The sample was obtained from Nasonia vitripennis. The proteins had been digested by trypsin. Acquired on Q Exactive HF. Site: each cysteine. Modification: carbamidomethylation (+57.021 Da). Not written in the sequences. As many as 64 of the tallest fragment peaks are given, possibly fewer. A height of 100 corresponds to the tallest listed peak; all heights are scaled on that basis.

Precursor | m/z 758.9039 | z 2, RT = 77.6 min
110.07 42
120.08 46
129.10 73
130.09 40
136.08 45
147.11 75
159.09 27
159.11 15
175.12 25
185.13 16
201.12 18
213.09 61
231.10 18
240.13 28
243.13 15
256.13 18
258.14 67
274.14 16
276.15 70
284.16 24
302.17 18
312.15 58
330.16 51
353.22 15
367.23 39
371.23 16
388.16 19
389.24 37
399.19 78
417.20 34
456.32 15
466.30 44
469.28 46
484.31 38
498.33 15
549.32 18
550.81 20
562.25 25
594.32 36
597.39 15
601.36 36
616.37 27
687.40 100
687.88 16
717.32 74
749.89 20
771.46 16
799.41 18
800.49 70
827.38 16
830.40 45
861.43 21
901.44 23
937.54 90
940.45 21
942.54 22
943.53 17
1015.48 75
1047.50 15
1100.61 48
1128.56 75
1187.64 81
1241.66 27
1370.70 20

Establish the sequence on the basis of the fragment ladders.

Precursor m/z 758.9039 at 2+ works out to 1515.793 Da neutral mass.

y ions in order from the C-terminus, measured from water plus a proton (19.018):
y1 147.11: +128.09 = K
y2 276.15: +129.04 = E
y3 389.24: +113.09 = L/I
y5 616.37: +227.13 = possibly A + R, or L/I + N, or Q + V (order not shown)
y6 687.40: +71.03 = A
y7 800.49: +113.09 = L/I
y8 937.54: +137.05 = H
y9 1100.61: +163.07 = Y
y10 1187.64: +87.03 = S
From the last y ion to the intact peptide (MH+): 329.16 = an unassigned stretch

b ladder from the N-terminus, baseline proton = 1.007:
b2 231.10: +230.09 = possibly E + T, or M + V (order not shown)
b3 330.16: +99.06 = V
b4 417.20: +87.04 = S
b6 717.32: +300.12 = possibly H + Y, or N + W (order not shown)
b7 830.40: +113.08 = L/I
b8 901.44: +71.04 = A
b9 1015.48: +114.04 = N
b10 1128.56: +113.08 = L/I
b11 1241.66: +113.10 = L/I
b12 1370.70: +129.04 = E
Step from the last b ion to MH+ less water: 128.09 = K

Combined: (230.09 Da)VSYHLANLLEK. These steps give only the mass of each gap. Mass does not tell L from I, so L stands for either.

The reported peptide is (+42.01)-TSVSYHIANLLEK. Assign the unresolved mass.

The gap of 230.09 is (+42.01)-TS, calculated 230.090.
Total: 1515.793 Da calculated, 1515.793 Da from the precursor.

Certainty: 99%
Interpreted peaks: 110.07 is imm H, 129.10 is y1-H2O, 130.09 is y1-NH3, 136.08 is imm Y, 147.11 is y1, 185.13 is internal IA, 213.09 is b2-H2O, 231.10 is b2, 243.13 is internal LE, 256.13 is internal SVS-H2O, 258.14 is y2-H2O, 274.14 is internal SVS, 276.15 is y2, 302.17 is a3, 312.15 is b3-H2O, 330.16 is b3, 371.23 is y3-H2O, 388.16 is internal SYH, 389.24 is y3, 399.19 is b4-H2O, 417.20 is b4, 469.28 is y8 2+, 484.31 is y4-H2O, 550.81 is y9 2+, 562.25 is b5-H2O, 594.32 is y10 2+, 616.37 is y5, 687.40 is y6, 717.32 is b6, 749.89 is p-H2O 2+, 800.49 is y7, 830.40 is b7, 901.44 is b8, 937.54 is y8, 1015.48 is b9, 1100.61 is y9, 1128.56 is b10, 1187.64 is y10, 1241.66 is b11, 1370.70 is b12